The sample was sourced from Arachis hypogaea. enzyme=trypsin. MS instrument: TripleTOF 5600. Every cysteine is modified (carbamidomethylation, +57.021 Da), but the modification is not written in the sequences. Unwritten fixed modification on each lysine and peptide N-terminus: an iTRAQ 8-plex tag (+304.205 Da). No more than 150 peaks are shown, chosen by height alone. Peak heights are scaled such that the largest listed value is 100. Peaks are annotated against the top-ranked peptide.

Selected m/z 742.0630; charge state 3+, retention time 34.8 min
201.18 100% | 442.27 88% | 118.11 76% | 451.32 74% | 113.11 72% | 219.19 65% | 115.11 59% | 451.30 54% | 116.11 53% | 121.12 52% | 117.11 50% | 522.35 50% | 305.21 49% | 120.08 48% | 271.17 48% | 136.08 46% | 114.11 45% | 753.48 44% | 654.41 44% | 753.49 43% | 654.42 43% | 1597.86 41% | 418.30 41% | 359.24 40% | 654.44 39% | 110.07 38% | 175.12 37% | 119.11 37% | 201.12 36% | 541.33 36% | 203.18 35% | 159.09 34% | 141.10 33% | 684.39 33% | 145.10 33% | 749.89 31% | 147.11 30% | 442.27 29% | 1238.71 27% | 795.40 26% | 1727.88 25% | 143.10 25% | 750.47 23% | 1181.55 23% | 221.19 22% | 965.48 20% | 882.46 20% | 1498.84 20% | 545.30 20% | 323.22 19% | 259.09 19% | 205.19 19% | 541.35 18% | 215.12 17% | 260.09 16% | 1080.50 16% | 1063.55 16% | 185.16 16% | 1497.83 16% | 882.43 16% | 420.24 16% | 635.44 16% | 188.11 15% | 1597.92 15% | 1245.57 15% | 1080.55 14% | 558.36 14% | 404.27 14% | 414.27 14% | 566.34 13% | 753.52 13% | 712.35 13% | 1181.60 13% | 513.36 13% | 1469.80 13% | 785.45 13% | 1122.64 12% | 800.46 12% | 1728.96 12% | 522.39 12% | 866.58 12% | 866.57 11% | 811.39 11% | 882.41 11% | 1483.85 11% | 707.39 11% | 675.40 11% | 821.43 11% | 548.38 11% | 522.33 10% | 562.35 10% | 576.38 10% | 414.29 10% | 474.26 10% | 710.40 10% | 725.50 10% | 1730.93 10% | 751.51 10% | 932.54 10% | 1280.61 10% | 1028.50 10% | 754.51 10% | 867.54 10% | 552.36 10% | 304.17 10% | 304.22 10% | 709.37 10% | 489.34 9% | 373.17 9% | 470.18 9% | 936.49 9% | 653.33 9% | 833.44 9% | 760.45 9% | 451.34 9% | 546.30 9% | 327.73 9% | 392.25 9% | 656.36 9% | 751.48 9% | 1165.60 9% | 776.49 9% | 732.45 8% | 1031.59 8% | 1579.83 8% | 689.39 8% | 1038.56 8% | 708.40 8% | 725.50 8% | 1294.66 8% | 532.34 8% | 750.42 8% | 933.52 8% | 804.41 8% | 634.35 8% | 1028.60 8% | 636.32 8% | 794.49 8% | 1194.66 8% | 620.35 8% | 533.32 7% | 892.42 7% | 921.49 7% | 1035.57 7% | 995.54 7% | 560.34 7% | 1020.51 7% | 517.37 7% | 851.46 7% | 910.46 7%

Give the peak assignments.
175.12 (y1 +R); 359.24 (y3 +AL); 474.26 (y4 +D); 545.30 (y5 +A); 795.40 (y7 +SY); 882.43 (y8 +S); 442.27 (b1 +H); 541.33 (b2 +V); 271.17 (b2++); 654.42 (b3 +L); 753.49 (b4 +V); 866.58 (b5 +I); 1498.84 (b11-H2O); 414.27 (a1); 725.50 (a4); 110.07 (imm(H)); 136.08 (imm(Y)); 305.21 (intact tag); 113.11 (tag reporter); 114.11 (tag reporter); 115.11 (tag reporter); 116.11 (tag reporter); 117.11 (tag reporter); 118.11 (tag reporter); 119.11 (tag reporter); 121.12 (tag reporter); 546.30 (y5 iso1)

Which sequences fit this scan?
HVLVILTDM(ox)SSYADALR
ID confidence: very high, 99%

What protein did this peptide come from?
PPC domain-containing protein (Ahy_B04g073551, A0A444ZQT9), residues 281 to 297 (not unique: other genes encoding it, 3).